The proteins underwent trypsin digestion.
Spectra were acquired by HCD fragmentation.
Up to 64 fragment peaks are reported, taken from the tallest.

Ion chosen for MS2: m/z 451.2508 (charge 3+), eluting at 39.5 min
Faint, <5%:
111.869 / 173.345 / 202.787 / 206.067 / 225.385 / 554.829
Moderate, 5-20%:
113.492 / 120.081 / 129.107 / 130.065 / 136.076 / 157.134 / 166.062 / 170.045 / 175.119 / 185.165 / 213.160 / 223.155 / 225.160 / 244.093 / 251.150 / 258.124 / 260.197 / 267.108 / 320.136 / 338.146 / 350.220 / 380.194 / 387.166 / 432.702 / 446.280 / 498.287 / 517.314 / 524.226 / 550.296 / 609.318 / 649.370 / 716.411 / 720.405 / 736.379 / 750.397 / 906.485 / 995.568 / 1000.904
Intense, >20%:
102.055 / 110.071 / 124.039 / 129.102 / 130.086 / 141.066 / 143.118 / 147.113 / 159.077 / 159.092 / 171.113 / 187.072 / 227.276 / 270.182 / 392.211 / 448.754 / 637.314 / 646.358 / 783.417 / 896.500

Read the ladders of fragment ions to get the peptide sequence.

For precursor m/z 451.2508 and charge 3+: neutral mass 1350.731 Da.

y ions: C-terminus first, starting mass water plus a proton (19.018):
y1 147.113: +128.095 = K
y2 260.197: +113.084 = L/I
y3 446.280: +186.083 = W
y4 517.314: +71.034 = A
y5 646.358: +129.044 = E
y6 783.417: +137.059 = H
y7 896.500: +113.083 = L/I
y8 995.568: +99.068 = V
What is left from the last y ion to MH+: 356.17 = an open gap

The b-ion series, read from the N-terminus, with a start of 1.007 (one proton):
b? 187.072: +186.065 = possibly W, or A + D, or E + G (order not shown)
b? 244.093: +57.021 = G

b 244.093 plus y 995.568 differs from the neutral mass plus two protons by 113.08 = L/I

Together the steps give {186.065}GLVLHEAWLK, with each open stretch written as its mass. L stands for leucine or isoleucine, which have the same mass.

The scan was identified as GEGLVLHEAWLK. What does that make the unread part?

GE weighs 186.064, for the gap of 186.065.
Peptide mass: 1350.730 Da (calculated).

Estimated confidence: near certain
Fragment matches:
a2+	159.077
int GL-CO	143.118
y1+	147.113
imm. E	102.055
y6++	392.211
y7++	448.754
imm. H	110.071
y6+	783.417
b2+	187.072
int GL	171.113
y1-H2O+	129.102
y7+	896.500
y1-NH3+	130.086
int GLV	270.182
imm. W	159.092
y5+	646.358
y2+	260.197
y4+	517.314
int HEAW	524.226
y8++	498.287
int LH	251.150
int HEA	338.146
y8+	995.568
int LV-CO	185.165
y3+	446.280
int HE	267.108
b3+	244.093
int VLH	350.220
int EAW	387.166
int LV	213.160
int HEA-H2O	320.136
int LHE	380.194
int AW	258.124
int LH-CO	223.155
y9++	554.829